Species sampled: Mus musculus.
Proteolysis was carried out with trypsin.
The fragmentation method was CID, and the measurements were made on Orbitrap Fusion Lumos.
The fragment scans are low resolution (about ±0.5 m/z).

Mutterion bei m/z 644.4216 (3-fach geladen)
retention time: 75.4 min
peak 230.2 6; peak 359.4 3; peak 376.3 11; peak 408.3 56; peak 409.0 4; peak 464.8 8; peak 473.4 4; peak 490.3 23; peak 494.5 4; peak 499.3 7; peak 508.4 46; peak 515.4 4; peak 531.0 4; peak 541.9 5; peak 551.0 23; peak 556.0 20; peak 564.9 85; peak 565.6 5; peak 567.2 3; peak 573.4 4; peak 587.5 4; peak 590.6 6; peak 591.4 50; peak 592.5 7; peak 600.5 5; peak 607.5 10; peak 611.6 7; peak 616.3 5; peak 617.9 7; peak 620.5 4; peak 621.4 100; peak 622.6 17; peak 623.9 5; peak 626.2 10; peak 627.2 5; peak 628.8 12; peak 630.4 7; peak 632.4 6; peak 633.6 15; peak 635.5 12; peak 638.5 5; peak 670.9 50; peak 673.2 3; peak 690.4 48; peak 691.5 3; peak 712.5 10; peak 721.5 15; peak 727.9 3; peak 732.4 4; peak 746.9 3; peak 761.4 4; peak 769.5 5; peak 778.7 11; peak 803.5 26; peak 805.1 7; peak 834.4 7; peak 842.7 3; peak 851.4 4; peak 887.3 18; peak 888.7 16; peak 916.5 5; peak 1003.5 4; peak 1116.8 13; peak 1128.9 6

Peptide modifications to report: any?
Yes, the peptide is modified: a TMT 6/10/11-plex tag on the N-terminus, a TMT 6/10/11-plex tag on K1 and a TMT 6/10/11-plex tag on K11.

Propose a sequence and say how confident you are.
  [+229.1629]-K[+229.1629]LDLSIIVTNK[+229.1629] (confidence 99%)

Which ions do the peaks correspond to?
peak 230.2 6 ?; peak 359.4 3 ?; peak 376.3 11 y1; peak 408.3 56 b3^2+; peak 409.0 4 ?; peak 464.8 8 b4^2+; peak 473.4 4 ?; peak 490.3 23 y2; peak 494.5 4 ?; peak 499.3 7 ?; peak 508.4 46 b5^2+; peak 515.4 4 ?; peak 531.0 4 ?; peak 541.9 5 ?; peak 551.0 23 ?; peak 556.0 20 b6-H2O^2+; peak 564.9 85 b6^2+; peak 565.6 5 ?; peak 567.2 3 ?; peak 573.4 4 y3-H2O; peak 587.5 4 b1; peak 590.6 6 ?; peak 591.4 50 y3; peak 592.5 7 y3 13C; peak 600.5 5 ?; peak 607.5 10 y9-H2O^2+; peak 611.6 7 ?; peak 616.3 5 y9^2+; peak 617.9 7 ?; peak 620.5 4 ?; peak 621.4 100 b7^2+; peak 622.6 17 ?; peak 623.9 5 ?; peak 626.2 10 ?; peak 627.2 5 ?; peak 628.8 12 ?; peak 630.4 7 ?; peak 632.4 6 ?; peak 633.6 15 ?; peak 635.5 12 ?; peak 638.5 5 ?; peak 670.9 50 b8^2+; peak 673.2 3 ?; peak 690.4 48 y4; peak 691.5 3 y4 13C; peak 712.5 10 b9-H2O^2+; peak 721.5 15 b9^2+; peak 727.9 3 ?; peak 732.4 4 ?; peak 746.9 3 ?; peak 761.4 4 ?; peak 769.5 5 ?; peak 778.7 11 b10^2+; peak 803.5 26 y5; peak 805.1 7 ?; peak 834.4 7 ?; peak 842.7 3 ?; peak 851.4 4 ?; peak 887.3 18 ?; peak 888.7 16 ?; peak 916.5 5 ?; peak 1003.5 4 ?; peak 1116.8 13 y8; peak 1128.9 6 ?